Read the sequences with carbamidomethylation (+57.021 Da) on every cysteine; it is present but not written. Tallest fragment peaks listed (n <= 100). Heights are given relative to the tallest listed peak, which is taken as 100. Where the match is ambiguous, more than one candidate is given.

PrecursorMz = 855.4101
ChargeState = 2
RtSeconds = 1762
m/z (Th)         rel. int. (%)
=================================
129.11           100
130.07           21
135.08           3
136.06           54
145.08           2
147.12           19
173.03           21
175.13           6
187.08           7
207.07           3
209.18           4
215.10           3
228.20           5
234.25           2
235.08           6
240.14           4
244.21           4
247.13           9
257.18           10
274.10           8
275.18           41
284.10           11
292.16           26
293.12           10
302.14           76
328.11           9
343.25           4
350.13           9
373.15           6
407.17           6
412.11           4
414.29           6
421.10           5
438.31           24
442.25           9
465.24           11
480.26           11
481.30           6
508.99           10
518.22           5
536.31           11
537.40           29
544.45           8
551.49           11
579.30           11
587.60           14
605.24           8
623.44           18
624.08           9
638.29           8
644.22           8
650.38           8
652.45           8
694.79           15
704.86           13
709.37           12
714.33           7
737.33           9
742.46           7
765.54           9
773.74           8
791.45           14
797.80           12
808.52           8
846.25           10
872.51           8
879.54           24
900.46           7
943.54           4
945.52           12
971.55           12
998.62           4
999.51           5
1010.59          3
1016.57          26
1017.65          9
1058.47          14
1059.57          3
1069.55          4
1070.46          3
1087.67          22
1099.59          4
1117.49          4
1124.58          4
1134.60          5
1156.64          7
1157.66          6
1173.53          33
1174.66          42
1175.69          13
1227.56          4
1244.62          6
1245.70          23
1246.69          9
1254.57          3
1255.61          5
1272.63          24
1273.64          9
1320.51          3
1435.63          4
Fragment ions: 147.12 (y1) | 275.18 (y2) | 438.31 (y3) | 537.40 (y4) | 652.45 (y5) | 765.54 (y6) | 879.54 (y7) | 1016.57 (y8) | 508.99 (y8++) | 1087.67 (y9) | 544.45 (y9++) | 1174.66 (y10) | 1245.70 (y11) | 704.86 (y12++) | 173.03 (b2) | 302.14 (b3) | 465.24 (b4) | 536.31 (b5) | 945.52 (b9) | 1058.47 (b10) | 1173.53 (b11) | 1272.63 (b12) | 1435.63 (b13) | 129.11 (y1-H2O) | 257.18 (y2-H2O) | 998.62 (y8-H2O) | 999.51 (y8-NH3) | 1069.55 (y9-H2O) | 1156.64 (y10-H2O) | 284.10 (b3-H2O) | 518.22 (b5-H2O) | 605.24 (b6-H2O) | 1254.57 (b12-H2O) | 1255.61 (b12-NH3) | 145.08 (a2) | 274.10 (a3) | 1244.62 (a12) | 623.44 (y11++ or b6) | 846.25 (parent-H2O++) | 136.06 (imm(Y)) | 1017.65 (y8 M+1) | 1059.57 (b10 M+1) | 1175.69 (y10 M+1) | 1246.69 (y11 M+1) | 1273.64 (b12 M+1)
Suggested sequence: DGEYASAHNLDVYKK 0.99
PTMs: none | Monoisotopic mass: 1708.8057 Da | Precursor error: -0.0 ppm | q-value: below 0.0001 | Measured neutral mass: 1708.806 Da | Stretches of unproven order: D1-G2

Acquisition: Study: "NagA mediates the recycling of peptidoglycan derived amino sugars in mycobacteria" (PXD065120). This one is from Mycolicibacterium smegmatis. The sample: material: whole cells; medium: Middlebrook 7H9; time: mid-exponential phase (OD600 0.8); genotype: wild type. The digestion used trypsin. Measurements were performed with Orbitrap Fusion as the instrument. Fragment tolerance: 0.5 m/z.